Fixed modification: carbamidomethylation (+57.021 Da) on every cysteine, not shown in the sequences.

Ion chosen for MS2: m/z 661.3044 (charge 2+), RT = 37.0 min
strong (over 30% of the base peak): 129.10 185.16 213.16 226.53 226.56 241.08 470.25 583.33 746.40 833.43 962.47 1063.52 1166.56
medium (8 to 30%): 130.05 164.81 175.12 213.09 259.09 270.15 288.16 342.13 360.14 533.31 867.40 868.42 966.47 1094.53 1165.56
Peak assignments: y1 = 175.12 | y4 = 470.25 | y5 = 583.33 | y6 = 746.40 | y7 = 833.43 | y8 = 962.47 | y9 = 1063.52 | b1 = 130.05 | b2 = 259.09 | b3 = 360.14 | b2-H2O = 241.08 | b3-H2O = 342.13
Peptide call: [+42.0106]-SETESYLSHAR 0.99
Modifications: acetylation on the N-terminus
Error: -0.3 ppm
Share of listed intensity explained: 44%
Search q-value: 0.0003
Source protein: Uricase (FOMPIDRAFT_1026455, S8EVI9)
Location: 2-12
Observed mass: 1320.594 Da
Order taken from the database: S8-A10
Probably co-isolated: LVSSIADKAQVNTQEYGR [z=3] - b2 = 213.16 | y7 = 867.40 | y8 = 966.47 | y9 = 1094.53 | y10 = 1165.56

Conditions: This one is from Fomitopsis pinicola. Proteins were digested with trypsin. Measurements were performed with Orbitrap Exploris 480 as the instrument.